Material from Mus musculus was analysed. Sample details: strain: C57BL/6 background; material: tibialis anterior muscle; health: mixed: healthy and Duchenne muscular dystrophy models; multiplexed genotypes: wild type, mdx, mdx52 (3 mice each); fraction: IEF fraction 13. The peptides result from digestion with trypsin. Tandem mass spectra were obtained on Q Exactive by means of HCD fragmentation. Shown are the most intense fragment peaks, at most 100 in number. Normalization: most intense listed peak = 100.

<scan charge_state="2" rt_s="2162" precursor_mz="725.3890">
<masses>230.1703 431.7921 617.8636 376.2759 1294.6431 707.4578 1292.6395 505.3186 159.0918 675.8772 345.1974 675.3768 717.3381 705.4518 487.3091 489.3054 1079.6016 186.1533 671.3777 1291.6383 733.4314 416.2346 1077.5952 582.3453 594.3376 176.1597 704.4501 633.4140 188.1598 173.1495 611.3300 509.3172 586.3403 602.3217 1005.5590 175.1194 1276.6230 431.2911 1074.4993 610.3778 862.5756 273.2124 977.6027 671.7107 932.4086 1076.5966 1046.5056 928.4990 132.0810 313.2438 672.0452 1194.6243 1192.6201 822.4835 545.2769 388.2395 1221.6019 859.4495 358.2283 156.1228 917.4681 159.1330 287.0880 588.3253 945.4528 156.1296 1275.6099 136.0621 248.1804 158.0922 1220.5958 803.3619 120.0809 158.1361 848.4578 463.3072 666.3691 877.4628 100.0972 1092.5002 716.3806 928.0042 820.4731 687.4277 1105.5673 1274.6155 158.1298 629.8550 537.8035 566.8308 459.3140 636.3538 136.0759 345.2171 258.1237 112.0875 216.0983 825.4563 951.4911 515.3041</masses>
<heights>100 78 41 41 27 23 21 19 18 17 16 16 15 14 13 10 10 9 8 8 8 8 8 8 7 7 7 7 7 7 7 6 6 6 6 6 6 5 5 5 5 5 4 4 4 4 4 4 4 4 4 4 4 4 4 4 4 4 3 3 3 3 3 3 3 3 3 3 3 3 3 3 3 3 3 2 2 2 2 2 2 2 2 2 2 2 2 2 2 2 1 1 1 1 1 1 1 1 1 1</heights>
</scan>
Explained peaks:
230.1703  cleaved tag
376.2759  y1
505.3186  y2
159.0918  imm. W
345.1974  b1
717.3381  b4
487.3091  y2-H2O
733.4314  y3
416.2346  b2
1074.4993  b6
1046.5056  a6
388.2395  a2
945.4528  b5
848.4578  y4
716.3806  precursor-H2O²⁺
1105.5673  y6
Rank 1: [+229.1629]-DAWDK[+100.0160]EK[+229.1629]
How sure: strong, 90%
Precursor error: +5.6 ppm
Bond coverage: 6 of 6
Source protein: Nebulin (Neb, A0A571BF58)
Organism: Mus musculus
Measured neutral mass: 1448.763 Da
Order not fixed by the main ion series: none